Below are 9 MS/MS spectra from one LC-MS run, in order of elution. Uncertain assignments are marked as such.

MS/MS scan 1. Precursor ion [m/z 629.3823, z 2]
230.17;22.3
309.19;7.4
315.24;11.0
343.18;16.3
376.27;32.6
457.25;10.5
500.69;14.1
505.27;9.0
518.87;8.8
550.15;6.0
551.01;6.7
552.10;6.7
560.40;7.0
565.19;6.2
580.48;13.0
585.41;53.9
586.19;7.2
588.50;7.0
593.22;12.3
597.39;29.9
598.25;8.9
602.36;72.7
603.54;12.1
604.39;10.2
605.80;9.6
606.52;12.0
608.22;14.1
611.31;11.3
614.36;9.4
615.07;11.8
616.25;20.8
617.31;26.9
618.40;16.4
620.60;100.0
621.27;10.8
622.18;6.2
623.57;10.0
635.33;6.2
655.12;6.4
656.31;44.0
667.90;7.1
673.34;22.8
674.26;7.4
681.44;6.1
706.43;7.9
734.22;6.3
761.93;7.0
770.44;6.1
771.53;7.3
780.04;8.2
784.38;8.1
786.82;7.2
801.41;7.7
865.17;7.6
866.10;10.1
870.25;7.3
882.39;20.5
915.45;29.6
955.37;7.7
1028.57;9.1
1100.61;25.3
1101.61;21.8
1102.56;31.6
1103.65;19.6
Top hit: [+229.1629]-LNQAPEK[+229.1629]
Est. probability: 99%
Modified residues: a TMT 6/10/11-plex tag on the N-terminus and a TMT 6/10/11-plex tag on K7 | Intensity explained: 45% | Neutral mass: 1256.750 Da | Order not shown by the fragments: none
Fragment annotation:
230.17;22.3 = ?
309.19;7.4 = ?
315.24;11.0 = a1
343.18;16.3 = b1
376.27;32.6 = y1
457.25;10.5 = b2
500.69;14.1 = ?
505.27;9.0 = y2
518.87;8.8 = ?
550.15;6.0 = ?
551.01;6.7 = ?
552.10;6.7 = ?
560.40;7.0 = ?
565.19;6.2 = ?
580.48;13.0 = ?
585.41;53.9 = b3
586.19;7.2 = ?
588.50;7.0 = ?
593.22;12.3 = ?
597.39;29.9 = ?
598.25;8.9 = ?
602.36;72.7 = y3
603.54;12.1 = y3 13C
604.39;10.2 = ?
605.80;9.6 = ?
606.52;12.0 = ?
608.22;14.1 = ?
611.31;11.3 = ?
614.36;9.4 = ?
615.07;11.8 = ?
616.25;20.8 = ?
617.31;26.9 = ?
618.40;16.4 = ?
620.60;100.0 = parent-H2O^2+
621.27;10.8 = ?
622.18;6.2 = ?
623.57;10.0 = ?
635.33;6.2 = ?
655.12;6.4 = ?
656.31;44.0 = b4
667.90;7.1 = ?
673.34;22.8 = y4
674.26;7.4 = y4 13C
681.44;6.1 = ?
706.43;7.9 = ?
734.22;6.3 = ?
761.93;7.0 = ?
770.44;6.1 = ?
771.53;7.3 = ?
780.04;8.2 = ?
784.38;8.1 = y5-NH3
786.82;7.2 = ?
801.41;7.7 = y5
865.17;7.6 = ?
866.10;10.1 = ?
870.25;7.3 = ?
882.39;20.5 = b6
915.45;29.6 = y6
955.37;7.7 = ?
1028.57;9.1 = ?
1100.61;25.3 = ?
1101.61;21.8 = ?
1102.56;31.6 = ?
1103.65;19.6 = ?

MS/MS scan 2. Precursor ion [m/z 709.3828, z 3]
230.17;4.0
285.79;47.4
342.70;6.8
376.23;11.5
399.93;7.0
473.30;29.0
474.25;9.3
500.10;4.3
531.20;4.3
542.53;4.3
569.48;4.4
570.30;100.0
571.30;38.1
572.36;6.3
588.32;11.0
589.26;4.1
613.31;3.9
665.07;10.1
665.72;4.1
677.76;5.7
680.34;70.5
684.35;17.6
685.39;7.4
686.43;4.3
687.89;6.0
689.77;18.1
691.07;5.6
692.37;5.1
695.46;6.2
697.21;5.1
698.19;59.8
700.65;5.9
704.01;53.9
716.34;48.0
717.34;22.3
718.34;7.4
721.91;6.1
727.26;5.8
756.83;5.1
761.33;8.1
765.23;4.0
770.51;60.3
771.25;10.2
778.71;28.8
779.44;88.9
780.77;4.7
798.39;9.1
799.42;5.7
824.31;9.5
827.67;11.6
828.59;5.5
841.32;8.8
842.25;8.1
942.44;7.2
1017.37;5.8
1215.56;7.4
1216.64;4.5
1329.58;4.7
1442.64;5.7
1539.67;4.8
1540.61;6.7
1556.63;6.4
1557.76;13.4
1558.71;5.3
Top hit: [+229.1629]-C[+57.0215]VVQPETGDLNNPPK[+229.1629]
Est. probability: 99%
Modified residues: a TMT 6/10/11-plex tag on the N-terminus, carbamidomethylation on C1 and a TMT 6/10/11-plex tag on K15 | Intensity explained: 47% | Neutral mass: 2125.127 Da | Order not shown by the fragments: C1-V3, P5-E6, T7-D9
Fragment annotation:
230.17;4.0 = ?
285.79;47.4 = y3^2+
342.70;6.8 = y4^2+
376.23;11.5 = y1
399.93;7.0 = y5^2+
473.30;29.0 = y2
474.25;9.3 = y2 13C
500.10;4.3 = ?
531.20;4.3 = ?
542.53;4.3 = ?
569.48;4.4 = ?
570.30;100.0 = y3
571.30;38.1 = y3 13C
572.36;6.3 = ?
588.32;11.0 = b3
589.26;4.1 = b3 13C
613.31;3.9 = ?
665.07;10.1 = b10^2+
665.72;4.1 = ?
677.76;5.7 = ?
680.34;70.5 = ?
684.35;17.6 = y4
685.39;7.4 = y4 13C
686.43;4.3 = ?
687.89;6.0 = ?
689.77;18.1 = ?
691.07;5.6 = ?
692.37;5.1 = ?
695.46;6.2 = ?
697.21;5.1 = ?
698.19;59.8 = ?
700.65;5.9 = ?
704.01;53.9 = ?
716.34;48.0 = b4
717.34;22.3 = b4 13C
718.34;7.4 = ?
721.91;6.1 = b11^2+
727.26;5.8 = ?
756.83;5.1 = ?
761.33;8.1 = y12-NH3^2+ or y12-H2O^2+
765.23;4.0 = ?
770.51;60.3 = ?
771.25;10.2 = ?
778.71;28.8 = b12^2+
779.44;88.9 = ?
780.77;4.7 = ?
798.39;9.1 = y5
799.42;5.7 = y5 13C
824.31;9.5 = ?
827.67;11.6 = b13^2+
828.59;5.5 = ?
841.32;8.8 = ?
842.25;8.1 = ?
942.44;7.2 = b6
1017.37;5.8 = ?
1215.56;7.4 = b9
1216.64;4.5 = b9 13C
1329.58;4.7 = ?
1442.64;5.7 = b11
1539.67;4.8 = b12-NH3
1540.61;6.7 = ?
1556.63;6.4 = b12
1557.76;13.4 = ?
1558.71;5.3 = ?

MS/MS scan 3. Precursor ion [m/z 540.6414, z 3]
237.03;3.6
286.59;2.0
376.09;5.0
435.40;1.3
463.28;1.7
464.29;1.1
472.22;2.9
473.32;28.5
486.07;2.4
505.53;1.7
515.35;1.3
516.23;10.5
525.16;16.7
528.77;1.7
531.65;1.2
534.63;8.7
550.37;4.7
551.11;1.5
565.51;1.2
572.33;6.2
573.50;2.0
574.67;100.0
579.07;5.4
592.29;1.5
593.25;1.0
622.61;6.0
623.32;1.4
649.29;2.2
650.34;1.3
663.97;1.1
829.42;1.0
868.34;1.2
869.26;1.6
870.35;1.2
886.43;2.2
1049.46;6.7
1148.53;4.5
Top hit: [+229.1629]-GGGGGGALEYVPK[+229.1629]
Est. probability: 75%
Runners-up: [+229.1629]-SIYYITGESK[+229.1629] as its M+1 isotope (prob. 10%)
Another sequence also explains some of the peaks.
Neutral mass: 1618.902 Da
Fragment annotation (best match):
237.03;3.6 = y2^2+
286.59;2.0 = ?
376.09;5.0 = y1
435.40;1.3 = ?
463.28;1.7 = ?
464.29;1.1 = ?
472.22;2.9 = ?
473.32;28.5 = y2
486.07;2.4 = ?
505.53;1.7 = ?
515.35;1.3 = ?
516.23;10.5 = ?
525.16;16.7 = y7^2+ or b10^2+
528.77;1.7 = ?
531.65;1.2 = ?
534.63;8.7 = parent-H2O^3+
550.37;4.7 = ?
551.11;1.5 = ?
565.51;1.2 = ?
572.33;6.2 = ?
573.50;2.0 = ?
574.67;100.0 = b11^2+
579.07;5.4 = ?
592.29;1.5 = ?
593.25;1.0 = ?
622.61;6.0 = b12^2+
623.32;1.4 = ?
649.29;2.2 = ?
650.34;1.3 = ?
663.97;1.1 = ?
829.42;1.0 = ?
868.34;1.2 = ?
869.26;1.6 = ?
870.35;1.2 = ?
886.43;2.2 = ?
1049.46;6.7 = ?
1148.53;4.5 = ?

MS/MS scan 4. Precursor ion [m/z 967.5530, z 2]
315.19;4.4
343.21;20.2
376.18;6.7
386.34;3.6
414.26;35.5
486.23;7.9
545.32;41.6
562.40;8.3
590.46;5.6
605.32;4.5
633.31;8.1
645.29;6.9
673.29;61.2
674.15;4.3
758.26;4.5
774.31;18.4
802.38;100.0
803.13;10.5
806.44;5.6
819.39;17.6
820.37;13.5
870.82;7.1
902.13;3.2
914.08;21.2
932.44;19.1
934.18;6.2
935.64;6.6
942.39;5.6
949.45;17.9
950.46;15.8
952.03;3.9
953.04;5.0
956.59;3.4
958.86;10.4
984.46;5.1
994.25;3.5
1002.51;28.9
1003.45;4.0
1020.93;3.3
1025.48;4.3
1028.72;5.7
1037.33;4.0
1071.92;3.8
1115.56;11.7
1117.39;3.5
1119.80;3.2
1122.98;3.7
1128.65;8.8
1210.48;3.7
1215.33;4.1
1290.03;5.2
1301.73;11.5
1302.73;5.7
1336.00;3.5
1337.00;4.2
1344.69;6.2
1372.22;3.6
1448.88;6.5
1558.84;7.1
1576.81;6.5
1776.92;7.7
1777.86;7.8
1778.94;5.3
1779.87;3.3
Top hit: [+229.1629]-QQFGELPVSETLK[+229.1629]
Est. probability: 99%
Modified residues: a TMT 6/10/11-plex tag on the N-terminus and a TMT 6/10/11-plex tag on K13 | Intensity explained: 48% | Neutral mass: 1933.091 Da | Order not shown by the fragments: G4-E5, P7-V8, S9-E10, T11-L12
Fragment annotation:
315.19;4.4 = ?
343.21;20.2 = ?
376.18;6.7 = y1
386.34;3.6 = ?
414.26;35.5 = ?
486.23;7.9 = b2
545.32;41.6 = ?
562.40;8.3 = ?
590.46;5.6 = y3
605.32;4.5 = a3
633.31;8.1 = b3
645.29;6.9 = ?
673.29;61.2 = b4-NH3
674.15;4.3 = b4-NH3 13C
758.26;4.5 = ?
774.31;18.4 = ?
802.38;100.0 = b5-NH3
803.13;10.5 = ?
806.44;5.6 = y5
819.39;17.6 = b5
820.37;13.5 = ?
870.82;7.1 = ?
902.13;3.2 = ?
914.08;21.2 = ?
932.44;19.1 = b6
934.18;6.2 = ?
935.64;6.6 = ?
942.39;5.6 = ?
949.45;17.9 = ?
950.46;15.8 = ?
952.03;3.9 = ?
953.04;5.0 = ?
956.59;3.4 = ?
958.86;10.4 = ?
984.46;5.1 = y7-H2O
994.25;3.5 = ?
1002.51;28.9 = y7
1003.45;4.0 = y7 13C
1020.93;3.3 = ?
1025.48;4.3 = ?
1028.72;5.7 = ?
1037.33;4.0 = ?
1071.92;3.8 = ?
1115.56;11.7 = y8
1117.39;3.5 = ?
1119.80;3.2 = ?
1122.98;3.7 = ?
1128.65;8.8 = b8
1210.48;3.7 = ?
1215.33;4.1 = ?
1290.03;5.2 = ?
1301.73;11.5 = y10
1302.73;5.7 = y10 13C
1336.00;3.5 = ?
1337.00;4.2 = ?
1344.69;6.2 = b10
1372.22;3.6 = ?
1448.88;6.5 = y11
1558.84;7.1 = ?
1576.81;6.5 = y12
1776.92;7.7 = ?
1777.86;7.8 = ?
1778.94;5.3 = ?
1779.87;3.3 = ?

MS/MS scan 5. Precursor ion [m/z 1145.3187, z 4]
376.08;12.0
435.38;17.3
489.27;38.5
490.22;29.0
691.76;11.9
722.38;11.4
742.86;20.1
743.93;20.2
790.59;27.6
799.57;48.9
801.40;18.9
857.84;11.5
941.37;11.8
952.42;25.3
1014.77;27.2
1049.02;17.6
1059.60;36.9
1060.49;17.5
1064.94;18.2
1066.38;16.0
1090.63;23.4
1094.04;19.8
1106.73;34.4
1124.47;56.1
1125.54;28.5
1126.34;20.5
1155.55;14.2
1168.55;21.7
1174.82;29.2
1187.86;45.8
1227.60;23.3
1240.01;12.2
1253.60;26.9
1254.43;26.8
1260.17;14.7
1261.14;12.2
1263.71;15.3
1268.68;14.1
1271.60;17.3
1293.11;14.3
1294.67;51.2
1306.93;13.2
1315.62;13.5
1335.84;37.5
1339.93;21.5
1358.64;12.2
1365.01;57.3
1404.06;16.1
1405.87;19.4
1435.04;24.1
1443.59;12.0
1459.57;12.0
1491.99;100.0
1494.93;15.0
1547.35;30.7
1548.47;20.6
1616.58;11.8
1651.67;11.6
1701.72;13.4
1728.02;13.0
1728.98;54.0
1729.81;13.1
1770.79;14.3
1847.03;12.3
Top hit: [+229.1629]-SGDPSQPLLPQHSSLETQLFC[+57.0215]EQGDGGTEGHSPSGILEK[+229.1629]
Est. probability: 90%
Modified residues: a TMT 6/10/11-plex tag on the N-terminus, carbamidomethylation on C21 and a TMT 6/10/11-plex tag on K39 | Intensity explained: 25% | Neutral mass: 4577.246 Da | Order not shown by the fragments: S1-D3, P4-Q6, P7-L9, P10-H12, L15-F20, C21-D25, G26-T28, G30-H31, S32-E38
Fragment annotation:
376.08;12.0 = y1
435.38;17.3 = ?
489.27;38.5 = b3
490.22;29.0 = ?
691.76;11.9 = y11^2+
722.38;11.4 = ?
742.86;20.1 = ?
743.93;20.2 = b12^2+
790.59;27.6 = ?
799.57;48.9 = y14^2+
801.40;18.9 = b6
857.84;11.5 = ?
941.37;11.8 = ?
952.42;25.3 = ?
1014.77;27.2 = ?
1049.02;17.6 = ?
1059.60;36.9 = y8
1060.49;17.5 = y8 13C
1064.94;18.2 = ?
1066.38;16.0 = ?
1090.63;23.4 = ?
1094.04;19.8 = y19^2+
1106.73;34.4 = ?
1124.47;56.1 = b9
1125.54;28.5 = b9 13C
1126.34;20.5 = ?
1155.55;14.2 = ?
1168.55;21.7 = ?
1174.82;29.2 = ?
1187.86;45.8 = ?
1227.60;23.3 = ?
1240.01;12.2 = ?
1253.60;26.9 = y10
1254.43;26.8 = ?
1260.17;14.7 = y33^3+
1261.14;12.2 = ?
1263.71;15.3 = ?
1268.68;14.1 = ?
1271.60;17.3 = ?
1293.11;14.3 = ?
1294.67;51.2 = ?
1306.93;13.2 = ?
1315.62;13.5 = ?
1335.84;37.5 = ?
1339.93;21.5 = ?
1358.64;12.2 = ?
1365.01;57.3 = ?
1404.06;16.1 = ?
1405.87;19.4 = ?
1435.04;24.1 = ?
1443.59;12.0 = ?
1459.57;12.0 = y25^2+
1491.99;100.0 = ?
1494.93;15.0 = ?
1547.35;30.7 = ?
1548.47;20.6 = ?
1616.58;11.8 = ?
1651.67;11.6 = ?
1701.72;13.4 = ?
1728.02;13.0 = y30^2+
1728.98;54.0 = ?
1729.81;13.1 = ?
1770.79;14.3 = ?
1847.03;12.3 = ?

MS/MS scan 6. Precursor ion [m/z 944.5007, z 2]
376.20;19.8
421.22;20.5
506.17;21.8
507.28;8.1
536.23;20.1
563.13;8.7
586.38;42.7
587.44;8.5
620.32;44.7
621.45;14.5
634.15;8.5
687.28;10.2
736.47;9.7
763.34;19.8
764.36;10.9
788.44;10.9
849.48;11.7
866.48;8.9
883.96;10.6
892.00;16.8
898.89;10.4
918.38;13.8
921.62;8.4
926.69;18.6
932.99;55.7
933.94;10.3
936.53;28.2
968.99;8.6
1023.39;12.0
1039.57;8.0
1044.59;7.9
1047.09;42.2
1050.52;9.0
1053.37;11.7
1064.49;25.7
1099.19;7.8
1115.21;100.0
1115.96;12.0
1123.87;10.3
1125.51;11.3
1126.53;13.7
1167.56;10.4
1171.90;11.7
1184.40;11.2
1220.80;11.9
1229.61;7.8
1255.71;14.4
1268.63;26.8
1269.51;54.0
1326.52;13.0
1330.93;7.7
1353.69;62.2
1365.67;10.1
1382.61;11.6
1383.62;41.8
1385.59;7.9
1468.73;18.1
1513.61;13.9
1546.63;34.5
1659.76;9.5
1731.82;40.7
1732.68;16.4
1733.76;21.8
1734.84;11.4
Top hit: [+229.1629]-FEQEYLNDLMK[+229.1629]
Est. probability: 90%
Modified residues: a TMT 6/10/11-plex tag on the N-terminus and a TMT 6/10/11-plex tag on K11 | Intensity explained: 24% | Neutral mass: 1886.987 Da | Order not shown by the fragments: F1-E2, Y5-L6, N7-D8
Fragment annotation:
376.20;19.8 = y1
421.22;20.5 = ?
506.17;21.8 = b2
507.28;8.1 = y2
536.23;20.1 = ?
563.13;8.7 = ?
586.38;42.7 = ?
587.44;8.5 = ?
620.32;44.7 = y3
621.45;14.5 = y3 13C
634.15;8.5 = b3
687.28;10.2 = ?
736.47;9.7 = ?
763.34;19.8 = b4
764.36;10.9 = b4 13C
788.44;10.9 = ?
849.48;11.7 = y5
866.48;8.9 = ?
883.96;10.6 = ?
892.00;16.8 = ?
898.89;10.4 = ?
918.38;13.8 = ?
921.62;8.4 = ?
926.69;18.6 = ?
932.99;55.7 = ?
933.94;10.3 = ?
936.53;28.2 = ?
968.99;8.6 = ?
1023.39;12.0 = ?
1039.57;8.0 = b6
1044.59;7.9 = ?
1047.09;42.2 = ?
1050.52;9.0 = ?
1053.37;11.7 = ?
1064.49;25.7 = ?
1099.19;7.8 = ?
1115.21;100.0 = ?
1115.96;12.0 = ?
1123.87;10.3 = ?
1125.51;11.3 = y7
1126.53;13.7 = ?
1167.56;10.4 = ?
1171.90;11.7 = ?
1184.40;11.2 = ?
1220.80;11.9 = ?
1229.61;7.8 = ?
1255.71;14.4 = ?
1268.63;26.8 = b8
1269.51;54.0 = ?
1326.52;13.0 = ?
1330.93;7.7 = ?
1353.69;62.2 = a9
1365.67;10.1 = y9-NH3
1382.61;11.6 = y9
1383.62;41.8 = ?
1385.59;7.9 = ?
1468.73;18.1 = ?
1513.61;13.9 = ?
1546.63;34.5 = ?
1659.76;9.5 = ?
1731.82;40.7 = ?
1732.68;16.4 = ?
1733.76;21.8 = ?
1734.84;11.4 = ?

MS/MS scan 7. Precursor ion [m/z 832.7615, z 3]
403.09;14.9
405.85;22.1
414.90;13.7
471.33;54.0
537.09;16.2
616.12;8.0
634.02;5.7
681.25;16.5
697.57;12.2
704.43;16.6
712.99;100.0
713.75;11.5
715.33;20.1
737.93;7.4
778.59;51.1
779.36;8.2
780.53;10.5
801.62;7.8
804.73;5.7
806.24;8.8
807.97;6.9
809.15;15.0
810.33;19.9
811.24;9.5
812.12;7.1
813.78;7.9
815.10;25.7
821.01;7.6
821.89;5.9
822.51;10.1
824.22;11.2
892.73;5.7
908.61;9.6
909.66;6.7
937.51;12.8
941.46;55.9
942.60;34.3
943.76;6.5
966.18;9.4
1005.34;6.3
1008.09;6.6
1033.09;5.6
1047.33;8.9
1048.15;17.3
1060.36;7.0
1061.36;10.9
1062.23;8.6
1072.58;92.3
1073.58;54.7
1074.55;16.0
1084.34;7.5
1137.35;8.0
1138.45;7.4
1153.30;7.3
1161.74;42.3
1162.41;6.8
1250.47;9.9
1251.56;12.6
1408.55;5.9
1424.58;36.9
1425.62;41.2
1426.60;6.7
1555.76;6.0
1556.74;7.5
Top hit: [+229.1629]-TPVSTIIMPNEFQQDYDIR
Est. probability: 90%
Modified residues: a TMT 6/10/11-plex tag on the N-terminus | Intensity explained: 65% | Neutral mass: 2495.263 Da | Order not shown by the fragments: T1-T5, P9-E11, D17-I18
Fragment annotation:
403.09;14.9 = y3
405.85;22.1 = ?
414.90;13.7 = b6^2+
471.33;54.0 = b7^2+
537.09;16.2 = ?
616.12;8.0 = ?
634.02;5.7 = ?
681.25;16.5 = y5
697.57;12.2 = ?
704.43;16.6 = ?
712.99;100.0 = y11^2+
713.75;11.5 = ?
715.33;20.1 = b5
737.93;7.4 = ?
778.59;51.1 = y12^2+
779.36;8.2 = ?
780.53;10.5 = b12^2+
801.62;7.8 = ?
804.73;5.7 = ?
806.24;8.8 = ?
807.97;6.9 = ?
809.15;15.0 = ?
810.33;19.9 = b6-H2O
811.24;9.5 = b6-H2O 13C
812.12;7.1 = ?
813.78;7.9 = ?
815.10;25.7 = ?
821.01;7.6 = ?
821.89;5.9 = ?
822.51;10.1 = ?
824.22;11.2 = ?
892.73;5.7 = ?
908.61;9.6 = b14^2+
909.66;6.7 = ?
937.51;12.8 = y7
941.46;55.9 = b7
942.60;34.3 = b7 13C
943.76;6.5 = ?
966.18;9.4 = b15^2+
1005.34;6.3 = ?
1008.09;6.6 = ?
1033.09;5.6 = ?
1047.33;8.9 = b16^2+
1048.15;17.3 = ?
1060.36;7.0 = ?
1061.36;10.9 = ?
1062.23;8.6 = ?
1072.58;92.3 = b8
1073.58;54.7 = b8 13C
1074.55;16.0 = ?
1084.34;7.5 = y8
1137.35;8.0 = ?
1138.45;7.4 = ?
1153.30;7.3 = ?
1161.74;42.3 = b18^2+
1162.41;6.8 = ?
1250.47;9.9 = ?
1251.56;12.6 = ?
1408.55;5.9 = ?
1424.58;36.9 = y11
1425.62;41.2 = y11 13C
1426.60;6.7 = ?
1555.76;6.0 = y12
1556.74;7.5 = ?

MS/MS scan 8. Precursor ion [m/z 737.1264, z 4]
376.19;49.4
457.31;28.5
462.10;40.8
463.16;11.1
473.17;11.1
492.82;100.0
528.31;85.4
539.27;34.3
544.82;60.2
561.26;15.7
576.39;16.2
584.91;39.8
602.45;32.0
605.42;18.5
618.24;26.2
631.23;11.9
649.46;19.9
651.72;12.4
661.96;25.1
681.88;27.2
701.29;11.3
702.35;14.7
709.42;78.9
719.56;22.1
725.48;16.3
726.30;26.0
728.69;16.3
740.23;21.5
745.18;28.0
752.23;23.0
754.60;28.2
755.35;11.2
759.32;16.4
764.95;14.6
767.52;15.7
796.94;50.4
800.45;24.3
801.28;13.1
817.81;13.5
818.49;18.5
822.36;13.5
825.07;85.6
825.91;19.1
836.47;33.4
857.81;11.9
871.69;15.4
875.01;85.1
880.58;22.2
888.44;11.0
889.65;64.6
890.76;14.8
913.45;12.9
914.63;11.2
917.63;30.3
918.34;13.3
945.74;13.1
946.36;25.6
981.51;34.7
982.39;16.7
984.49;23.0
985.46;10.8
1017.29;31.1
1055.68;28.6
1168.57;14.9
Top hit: [+229.1629]-LDQDVLAALEC[+57.0215]ADVDPHQFPAVHR
Est. probability: 99%
Modified residues: a TMT 6/10/11-plex tag on the N-terminus and carbamidomethylation on C11 | Intensity explained: 34% | Neutral mass: 2944.476 Da | Order not shown by the fragments: L1-D4, D15-Q18, F19-R24
Fragment annotation:
376.19;49.4 = ?
457.31;28.5 = ?
462.10;40.8 = ?
463.16;11.1 = ?
473.17;11.1 = ?
492.82;100.0 = ?
528.31;85.4 = ?
539.27;34.3 = ?
544.82;60.2 = ?
561.26;15.7 = y5-H2O
576.39;16.2 = ?
584.91;39.8 = ?
602.45;32.0 = y10^2+
605.42;18.5 = ?
618.24;26.2 = ?
631.23;11.9 = y16^3+
649.46;19.9 = ?
651.72;12.4 = ?
661.96;25.1 = ?
681.88;27.2 = ?
701.29;11.3 = b4
702.35;14.7 = ?
709.42;78.9 = y12^2+
719.56;22.1 = ?
725.48;16.3 = ?
726.30;26.0 = y6
728.69;16.3 = ?
740.23;21.5 = ?
745.18;28.0 = y13^2+
752.23;23.0 = ?
754.60;28.2 = ?
755.35;11.2 = ?
759.32;16.4 = ?
764.95;14.6 = b12^2+
767.52;15.7 = ?
796.94;50.4 = ?
800.45;24.3 = b5
801.28;13.1 = b5 13C
817.81;13.5 = ?
818.49;18.5 = ?
822.36;13.5 = b13^2+
825.07;85.6 = y14^2+
825.91;19.1 = ?
836.47;33.4 = y7-H2O
857.81;11.9 = ?
871.69;15.4 = ?
875.01;85.1 = ?
880.58;22.2 = ?
888.44;11.0 = ?
889.65;64.6 = y15^2+
890.76;14.8 = ?
913.45;12.9 = b6
914.63;11.2 = ?
917.63;30.3 = ?
918.34;13.3 = ?
945.74;13.1 = ?
946.36;25.6 = ?
981.51;34.7 = y17^2+
982.39;16.7 = ?
984.49;23.0 = b7
985.46;10.8 = b7 13C
1017.29;31.1 = y18^2+
1055.68;28.6 = b8
1168.57;14.9 = b9

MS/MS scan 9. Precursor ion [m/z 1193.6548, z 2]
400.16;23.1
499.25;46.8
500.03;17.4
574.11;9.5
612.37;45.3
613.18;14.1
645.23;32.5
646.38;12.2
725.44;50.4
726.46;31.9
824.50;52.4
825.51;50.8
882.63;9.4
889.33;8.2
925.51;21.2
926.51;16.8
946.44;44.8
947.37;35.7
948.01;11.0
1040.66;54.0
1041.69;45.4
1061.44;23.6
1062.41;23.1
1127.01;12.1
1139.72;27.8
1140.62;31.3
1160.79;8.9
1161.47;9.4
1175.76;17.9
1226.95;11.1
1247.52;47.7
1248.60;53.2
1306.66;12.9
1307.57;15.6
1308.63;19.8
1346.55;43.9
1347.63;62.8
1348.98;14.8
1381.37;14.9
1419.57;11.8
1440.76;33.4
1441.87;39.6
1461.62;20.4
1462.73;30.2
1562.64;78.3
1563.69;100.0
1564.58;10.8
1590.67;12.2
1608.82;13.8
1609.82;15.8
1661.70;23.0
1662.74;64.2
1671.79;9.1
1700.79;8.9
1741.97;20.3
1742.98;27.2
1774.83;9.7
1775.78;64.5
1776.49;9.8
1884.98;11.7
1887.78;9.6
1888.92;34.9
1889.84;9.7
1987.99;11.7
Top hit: [+229.1629]-AVVILVTDVSVDSVDAAADAAR
Est. probability: 99%
Modified residues: a TMT 6/10/11-plex tag on the N-terminus | Intensity explained: 47% | Neutral mass: 2385.295 Da | Order not shown by the fragments: A1-V2, S10-V11, S13-D15, A17-R22
Fragment annotation:
400.16;23.1 = b2
499.25;46.8 = b3
500.03;17.4 = ?
574.11;9.5 = y6
612.37;45.3 = b4
613.18;14.1 = b4 13C
645.23;32.5 = y7
646.38;12.2 = y7 13C
725.44;50.4 = b5
726.46;31.9 = ?
824.50;52.4 = b6
825.51;50.8 = ?
882.63;9.4 = ?
889.33;8.2 = ?
925.51;21.2 = b7
926.51;16.8 = ?
946.44;44.8 = y10
947.37;35.7 = ?
948.01;11.0 = ?
1040.66;54.0 = b8
1041.69;45.4 = b8 13C
1061.44;23.6 = y11
1062.41;23.1 = ?
1127.01;12.1 = ?
1139.72;27.8 = b9
1140.62;31.3 = ?
1160.79;8.9 = ?
1161.47;9.4 = ?
1175.76;17.9 = ?
1226.95;11.1 = ?
1247.52;47.7 = y13
1248.60;53.2 = ?
1306.66;12.9 = ?
1307.57;15.6 = ?
1308.63;19.8 = ?
1346.55;43.9 = y14
1347.63;62.8 = ?
1348.98;14.8 = ?
1381.37;14.9 = ?
1419.57;11.8 = ?
1440.76;33.4 = b12
1441.87;39.6 = ?
1461.62;20.4 = y15
1462.73;30.2 = ?
1562.64;78.3 = y16
1563.69;100.0 = ?
1564.58;10.8 = ?
1590.67;12.2 = ?
1608.82;13.8 = b14-H2O
1609.82;15.8 = ?
1661.70;23.0 = y17
1662.74;64.2 = ?
1671.79;9.1 = ?
1700.79;8.9 = ?
1741.97;20.3 = b15
1742.98;27.2 = b15 13C
1774.83;9.7 = y18
1775.78;64.5 = ?
1776.49;9.8 = ?
1884.98;11.7 = ?
1887.78;9.6 = y19
1888.92;34.9 = ?
1889.84;9.7 = ?
1987.99;11.7 = ?

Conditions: Taxonomy: Homo sapiens. Protease: trypsin. Spectra were recorded on Orbitrap Fusion using CID fragmentation. Fragment m/z values are accurate only to about 0.5.